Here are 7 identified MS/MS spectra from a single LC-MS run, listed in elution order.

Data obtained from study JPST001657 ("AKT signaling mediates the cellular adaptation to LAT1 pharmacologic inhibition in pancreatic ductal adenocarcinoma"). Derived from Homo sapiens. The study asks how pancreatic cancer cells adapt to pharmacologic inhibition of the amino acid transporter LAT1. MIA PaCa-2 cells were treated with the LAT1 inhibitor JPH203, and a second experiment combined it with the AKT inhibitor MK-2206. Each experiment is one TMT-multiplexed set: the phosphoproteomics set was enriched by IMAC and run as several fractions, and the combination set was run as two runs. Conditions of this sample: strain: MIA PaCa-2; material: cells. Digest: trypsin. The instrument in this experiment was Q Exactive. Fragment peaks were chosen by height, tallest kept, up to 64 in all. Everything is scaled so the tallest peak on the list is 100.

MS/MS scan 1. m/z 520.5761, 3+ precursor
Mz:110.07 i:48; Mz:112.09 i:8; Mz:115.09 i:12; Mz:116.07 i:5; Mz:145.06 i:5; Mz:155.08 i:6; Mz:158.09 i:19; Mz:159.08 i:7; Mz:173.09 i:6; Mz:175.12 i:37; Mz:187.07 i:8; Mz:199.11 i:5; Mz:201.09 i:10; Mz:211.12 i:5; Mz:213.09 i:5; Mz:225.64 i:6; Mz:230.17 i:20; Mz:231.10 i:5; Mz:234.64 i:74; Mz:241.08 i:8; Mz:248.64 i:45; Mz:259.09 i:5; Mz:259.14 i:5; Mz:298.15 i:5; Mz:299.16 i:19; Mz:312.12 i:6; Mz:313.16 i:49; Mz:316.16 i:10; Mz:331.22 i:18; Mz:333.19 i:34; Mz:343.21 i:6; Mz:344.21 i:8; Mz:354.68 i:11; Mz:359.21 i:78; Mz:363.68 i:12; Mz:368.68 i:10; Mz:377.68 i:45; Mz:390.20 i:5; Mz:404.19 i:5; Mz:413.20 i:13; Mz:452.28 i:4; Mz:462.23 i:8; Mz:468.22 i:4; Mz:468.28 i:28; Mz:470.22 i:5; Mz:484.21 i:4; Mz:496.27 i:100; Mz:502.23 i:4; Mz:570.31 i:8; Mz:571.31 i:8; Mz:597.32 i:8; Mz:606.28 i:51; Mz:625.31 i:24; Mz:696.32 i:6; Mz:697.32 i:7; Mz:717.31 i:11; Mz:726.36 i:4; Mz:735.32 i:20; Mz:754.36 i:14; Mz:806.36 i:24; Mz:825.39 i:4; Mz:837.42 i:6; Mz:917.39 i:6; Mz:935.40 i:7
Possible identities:
* [TMT6plex]-EHEEAESGEGTR, almost certain, 99%
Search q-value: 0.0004
Organism: Homo sapiens
Residues whose order the peaks leave open: S7-G8, G10-T11
Fragment assignments:
496.27 → b2+
359.21 → b1+
606.28 → y6+
313.16 → b3++
110.07 → H immonium
248.64 → b2++
377.68 → b4++
175.12 → y1+
333.19 → y3+
468.28 → a2+
625.31 → b3+
806.36 → y8+
735.32 → y7+
230.17 → intact tag
158.09 → y1-NH3+
331.22 → a1+
754.36 → b4+
413.20 → b5++
717.31 → y7-H2O+
316.16 → y3-NH3+
368.68 → b4-H2O++
201.09 → int. EA
187.07 → int. GE
241.08 → int. EE-H2O
597.32 → a3+
112.09 → R-NH3 immonium
462.23 → y4+
935.40 → y9+
159.08 → int. GT
917.39 → y9-H2O+
173.09 → int. EA-CO
145.06 → int. SG
404.19 → b5-H2O++
231.10 → int. EE-CO
259.14 → y2-NH3+
259.09 → int. EE
825.39 → b5+
726.36 → a4+
502.23 → y5-NH3+

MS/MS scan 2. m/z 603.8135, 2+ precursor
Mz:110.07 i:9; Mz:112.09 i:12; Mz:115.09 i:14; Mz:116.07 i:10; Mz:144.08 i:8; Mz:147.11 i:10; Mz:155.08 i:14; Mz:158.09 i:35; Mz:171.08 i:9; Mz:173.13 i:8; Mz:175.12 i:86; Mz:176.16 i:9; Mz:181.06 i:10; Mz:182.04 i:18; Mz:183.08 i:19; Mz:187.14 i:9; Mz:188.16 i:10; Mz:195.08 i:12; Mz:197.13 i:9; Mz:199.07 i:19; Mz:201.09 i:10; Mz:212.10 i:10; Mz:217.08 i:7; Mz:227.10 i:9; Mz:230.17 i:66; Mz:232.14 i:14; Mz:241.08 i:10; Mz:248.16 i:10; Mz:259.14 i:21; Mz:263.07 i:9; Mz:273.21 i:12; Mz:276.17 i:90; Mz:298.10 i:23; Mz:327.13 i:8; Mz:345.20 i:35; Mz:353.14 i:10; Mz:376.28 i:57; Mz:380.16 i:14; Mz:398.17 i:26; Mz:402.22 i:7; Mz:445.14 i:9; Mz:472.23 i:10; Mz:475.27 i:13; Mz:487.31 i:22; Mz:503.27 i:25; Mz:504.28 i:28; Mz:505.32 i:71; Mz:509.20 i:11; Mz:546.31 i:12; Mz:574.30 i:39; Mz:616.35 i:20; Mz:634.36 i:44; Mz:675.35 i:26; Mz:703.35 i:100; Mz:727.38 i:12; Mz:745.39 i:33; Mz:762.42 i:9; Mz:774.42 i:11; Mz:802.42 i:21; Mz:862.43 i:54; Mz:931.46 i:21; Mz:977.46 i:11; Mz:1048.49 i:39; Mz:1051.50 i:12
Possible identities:
* [TMT6plex]-DGTAEVETR, almost certain, 99%
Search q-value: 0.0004
Organism: Homo sapiens
Residues whose order the peaks leave open: none
Fragment assignments:
703.35 → b5+
276.17 → y2+
175.12 → y1+
230.17 → intact tag
862.43 → y8+
574.30 → b4+
158.09 → y1-NH3+
345.20 → b1+
504.28 → y4+
675.35 → a5+
503.27 → b3+
802.42 → b6+
931.46 → b7+
259.14 → y2-NH3+
183.08 → int. AE-H2O
475.27 → a3+
546.31 → a4+
112.09 → R-NH3 immonium
774.42 → a6+
201.09 → int. AE
402.22 → b2+

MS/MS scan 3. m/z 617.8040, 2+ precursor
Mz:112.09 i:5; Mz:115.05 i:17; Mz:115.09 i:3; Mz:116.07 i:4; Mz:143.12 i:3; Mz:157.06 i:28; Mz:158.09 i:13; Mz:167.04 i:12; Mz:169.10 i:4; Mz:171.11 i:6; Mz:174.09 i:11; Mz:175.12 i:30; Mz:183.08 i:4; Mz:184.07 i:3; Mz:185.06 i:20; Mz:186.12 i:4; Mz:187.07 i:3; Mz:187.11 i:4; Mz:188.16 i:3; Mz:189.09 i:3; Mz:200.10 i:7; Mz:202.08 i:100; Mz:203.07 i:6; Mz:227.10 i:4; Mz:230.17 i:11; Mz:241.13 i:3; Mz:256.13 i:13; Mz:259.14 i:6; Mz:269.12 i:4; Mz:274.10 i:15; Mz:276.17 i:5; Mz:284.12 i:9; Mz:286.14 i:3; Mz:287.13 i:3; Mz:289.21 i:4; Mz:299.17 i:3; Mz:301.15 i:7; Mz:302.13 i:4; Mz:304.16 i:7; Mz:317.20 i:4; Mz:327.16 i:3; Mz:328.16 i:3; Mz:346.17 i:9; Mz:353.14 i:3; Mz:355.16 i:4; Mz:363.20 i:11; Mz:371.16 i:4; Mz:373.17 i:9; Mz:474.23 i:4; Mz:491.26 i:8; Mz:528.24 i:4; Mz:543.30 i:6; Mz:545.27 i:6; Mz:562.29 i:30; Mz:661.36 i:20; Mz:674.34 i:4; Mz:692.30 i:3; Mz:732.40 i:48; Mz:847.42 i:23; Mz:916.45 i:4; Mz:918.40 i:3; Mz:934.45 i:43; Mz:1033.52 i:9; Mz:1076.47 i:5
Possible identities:
* [TMT6plex]-SPEMQEER, highly likely, 90%
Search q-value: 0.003
Organism: Homo sapiens
Residues whose order the peaks leave open: P2-E3, Q5-E6
Fragment assignments:
175.12 → y1+
158.09 → y1-NH3+
230.17 → intact tag
304.16 → y2+
543.30 → b3+
112.09 → R-NH3 immonium
674.34 → b4+
317.20 → b1+
289.21 → a1+
918.40 → y7+
287.13 → y2-NH3+
692.30 → y5+

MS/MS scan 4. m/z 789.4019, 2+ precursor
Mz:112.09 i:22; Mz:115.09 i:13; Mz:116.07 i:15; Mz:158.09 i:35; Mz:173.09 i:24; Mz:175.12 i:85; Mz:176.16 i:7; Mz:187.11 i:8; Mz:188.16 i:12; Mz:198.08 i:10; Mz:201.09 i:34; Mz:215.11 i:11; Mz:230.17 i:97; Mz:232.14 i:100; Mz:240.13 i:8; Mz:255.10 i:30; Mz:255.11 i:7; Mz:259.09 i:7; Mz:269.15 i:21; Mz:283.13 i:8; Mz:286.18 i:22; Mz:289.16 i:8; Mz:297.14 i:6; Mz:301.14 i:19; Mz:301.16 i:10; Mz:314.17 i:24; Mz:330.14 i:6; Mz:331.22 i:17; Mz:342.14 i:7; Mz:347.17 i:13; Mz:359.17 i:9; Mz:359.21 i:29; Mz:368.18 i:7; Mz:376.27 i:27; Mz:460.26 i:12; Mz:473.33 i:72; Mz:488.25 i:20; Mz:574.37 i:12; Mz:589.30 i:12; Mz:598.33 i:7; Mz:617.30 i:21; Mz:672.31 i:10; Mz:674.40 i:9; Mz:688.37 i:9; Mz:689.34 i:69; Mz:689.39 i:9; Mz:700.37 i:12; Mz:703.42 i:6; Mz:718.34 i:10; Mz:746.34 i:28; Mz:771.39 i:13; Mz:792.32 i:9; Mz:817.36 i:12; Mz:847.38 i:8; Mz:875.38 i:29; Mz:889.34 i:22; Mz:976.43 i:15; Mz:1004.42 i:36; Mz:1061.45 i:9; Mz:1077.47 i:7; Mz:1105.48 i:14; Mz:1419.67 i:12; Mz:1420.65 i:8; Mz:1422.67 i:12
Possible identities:
* [TMT6plex]-EEEEEETPK[TMT6plex], almost certain, 99%
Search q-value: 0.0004
Organism: Homo sapiens
Residues whose order the peaks leave open: none
Fragment assignments:
230.17 → intact tag
473.33 → y2+
1004.42 → b6+
359.21 → b1+
875.38 → b5+
746.34 → b4+
376.27 → y1+
617.30 → b3+
488.25 → b2+
331.22 → a1+
976.43 → a6+
1105.48 → b7+
460.26 → a2+
574.37 → y3+
589.30 → a3+
718.34 → a4+
847.38 → a5+
1077.47 → a7+
703.42 → y4+

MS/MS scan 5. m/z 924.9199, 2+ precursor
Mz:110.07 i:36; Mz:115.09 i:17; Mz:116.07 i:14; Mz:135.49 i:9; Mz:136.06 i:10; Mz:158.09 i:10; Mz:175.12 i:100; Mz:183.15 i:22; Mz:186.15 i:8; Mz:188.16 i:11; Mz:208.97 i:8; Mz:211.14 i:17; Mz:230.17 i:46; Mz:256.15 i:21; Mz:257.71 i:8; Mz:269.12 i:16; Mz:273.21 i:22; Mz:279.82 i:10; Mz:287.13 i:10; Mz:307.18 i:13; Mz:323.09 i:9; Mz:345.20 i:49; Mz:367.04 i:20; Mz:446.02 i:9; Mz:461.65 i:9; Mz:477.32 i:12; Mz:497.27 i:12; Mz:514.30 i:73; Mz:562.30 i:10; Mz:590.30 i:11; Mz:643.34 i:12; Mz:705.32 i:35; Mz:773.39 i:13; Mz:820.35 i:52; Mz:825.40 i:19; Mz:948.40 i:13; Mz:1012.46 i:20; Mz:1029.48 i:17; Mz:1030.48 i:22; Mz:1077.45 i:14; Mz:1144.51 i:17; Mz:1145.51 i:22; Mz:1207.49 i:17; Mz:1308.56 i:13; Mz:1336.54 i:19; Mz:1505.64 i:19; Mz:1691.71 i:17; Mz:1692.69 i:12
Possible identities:
* [TMT6plex]-DSGTDDQEEEPLER, almost certain, 99%
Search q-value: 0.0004
Organism: Homo sapiens
Residues whose order the peaks leave open: S2-T4, P11-E13
Fragment assignments:
175.12 → y1+
514.30 → y4+
820.35 → b6+
345.20 → b1+
230.17 → intact tag
705.32 → b5+
183.15 → int. PL-CO
1030.48 → y8+ M+1
1145.51 → y9+ M+1
1012.46 → y8-NH3+
1144.51 → y9+
1029.48 → y8+
211.14 → int. PL
1077.45 → b8+
948.40 → b7+
497.27 → y4-NH3+
643.34 → y5+
590.30 → b4+
562.30 → a4+
158.09 → y1-NH3+
287.13 → y2-NH3+

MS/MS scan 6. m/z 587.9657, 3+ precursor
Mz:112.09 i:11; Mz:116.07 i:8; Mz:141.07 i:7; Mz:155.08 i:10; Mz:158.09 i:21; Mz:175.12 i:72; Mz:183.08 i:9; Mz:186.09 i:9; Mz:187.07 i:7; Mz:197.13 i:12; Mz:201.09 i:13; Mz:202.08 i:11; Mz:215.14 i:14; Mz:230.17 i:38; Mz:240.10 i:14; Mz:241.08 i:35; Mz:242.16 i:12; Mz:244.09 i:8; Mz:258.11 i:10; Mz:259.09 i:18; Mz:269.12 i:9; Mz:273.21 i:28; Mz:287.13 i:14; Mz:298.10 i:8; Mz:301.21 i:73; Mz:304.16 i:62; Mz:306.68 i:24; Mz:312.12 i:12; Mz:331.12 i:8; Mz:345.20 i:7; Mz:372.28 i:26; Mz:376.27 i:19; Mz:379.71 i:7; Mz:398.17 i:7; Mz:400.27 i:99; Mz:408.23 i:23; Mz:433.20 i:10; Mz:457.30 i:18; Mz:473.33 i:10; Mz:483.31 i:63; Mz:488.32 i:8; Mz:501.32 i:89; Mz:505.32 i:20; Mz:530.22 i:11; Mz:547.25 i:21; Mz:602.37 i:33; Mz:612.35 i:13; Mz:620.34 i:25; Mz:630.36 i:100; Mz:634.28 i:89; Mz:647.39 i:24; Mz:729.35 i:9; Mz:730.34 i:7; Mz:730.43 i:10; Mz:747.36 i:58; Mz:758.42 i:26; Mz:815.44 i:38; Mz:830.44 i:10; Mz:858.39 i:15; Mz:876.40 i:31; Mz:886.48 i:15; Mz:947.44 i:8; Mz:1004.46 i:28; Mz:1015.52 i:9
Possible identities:
* [TMT6plex]-AVTEQGAELSNEER, almost certain, 99%
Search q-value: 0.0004
Organism: Homo sapiens
Residues whose order the peaks leave open: none
Fragment assignments:
630.36 → b4+
400.27 → b2+
634.28 → y5+
501.32 → b3+
301.21 → b1+
175.12 → y1+
483.31 → b3-H2O+
304.16 → y2+
747.36 → y6+
230.17 → intact tag
815.44 → b6+
241.08 → int. EE-H2O
602.37 → a4+
876.40 → y7+
273.21 → a1+
1004.46 → y9+
758.42 → b5+
372.28 → a2+
158.09 → y1-NH3+
547.25 → y4+
259.09 → int. EE
886.48 → b7+
858.39 → y7-H2O+
240.10 → int. EQ-H2O
287.13 → y2-NH3+
612.35 → b4-H2O+
201.09 → int. AE
112.09 → R-NH3 immonium
202.08 → int. SN
530.22 → y4-NH3+
258.11 → int. EQ
473.33 → a3+
433.20 → y3+
730.43 → a5+
186.09 → int. QG
1015.52 → b8+
183.08 → int. AE-H2O
729.35 → y6-H2O+
947.44 → y8+
331.12 → int. SNE
244.09 → int. NE
730.34 → y6-NH3+

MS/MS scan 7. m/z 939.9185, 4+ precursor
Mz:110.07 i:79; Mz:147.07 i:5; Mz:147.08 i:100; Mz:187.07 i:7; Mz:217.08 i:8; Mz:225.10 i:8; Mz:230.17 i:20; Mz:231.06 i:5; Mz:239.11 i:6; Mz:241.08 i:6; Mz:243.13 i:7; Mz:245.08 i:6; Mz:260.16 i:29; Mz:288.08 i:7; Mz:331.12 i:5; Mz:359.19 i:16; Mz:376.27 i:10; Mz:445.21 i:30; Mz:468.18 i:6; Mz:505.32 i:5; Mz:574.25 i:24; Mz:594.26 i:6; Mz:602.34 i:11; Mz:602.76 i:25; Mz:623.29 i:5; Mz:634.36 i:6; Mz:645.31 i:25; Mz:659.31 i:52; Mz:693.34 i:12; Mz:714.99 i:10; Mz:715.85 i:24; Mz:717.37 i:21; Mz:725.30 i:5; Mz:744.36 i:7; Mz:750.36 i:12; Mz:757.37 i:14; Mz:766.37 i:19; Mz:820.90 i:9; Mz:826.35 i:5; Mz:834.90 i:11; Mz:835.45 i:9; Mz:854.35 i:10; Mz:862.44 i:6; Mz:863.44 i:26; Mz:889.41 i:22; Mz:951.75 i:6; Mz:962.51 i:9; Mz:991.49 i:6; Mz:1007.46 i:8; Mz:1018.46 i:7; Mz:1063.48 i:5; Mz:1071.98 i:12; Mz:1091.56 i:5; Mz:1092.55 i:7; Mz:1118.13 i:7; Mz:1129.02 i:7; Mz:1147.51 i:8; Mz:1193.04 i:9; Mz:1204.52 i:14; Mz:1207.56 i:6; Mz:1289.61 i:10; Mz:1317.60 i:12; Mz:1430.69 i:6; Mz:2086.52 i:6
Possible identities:
* [TMT6plex]-TRDDGDEEGLLTHSEEELEHSQDTDADDGALQ, highly likely, 90%
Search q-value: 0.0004
Organism: Homo sapiens
Residues whose order the peaks leave open: T1-D3, G5-D6, S14-E16, L18-E19, H20-A30
Fragment assignments:
147.08 → y1+
110.07 → H immonium
659.31 → b10++
445.21 → b6++
260.16 → y2+
602.76 → b9++
715.85 → b11++
574.25 → b8++
889.41 → b6+
717.37 → b4+
230.17 → intact tag
766.37 → b12++
359.19 → b4++
757.37 → b5-NH3+
1204.52 → b9+
1071.98 → b17++
1317.60 → b10+
834.90 → b13++
602.34 → b3+
714.99 → b17+++
1289.61 → a10+
1193.04 → b19++
217.08 → int. SE
1147.51 → b8+
225.10 → int. HS
1007.46 → b16++
288.08 → int. DDG
1018.46 → b7+
187.07 → int. EG
243.13 → y2-NH3+
1430.69 → b11+
245.08 → int. DE
468.18 → int. HSQD
239.11 → int. TH
231.06 → int. DD
331.12 → int. SQD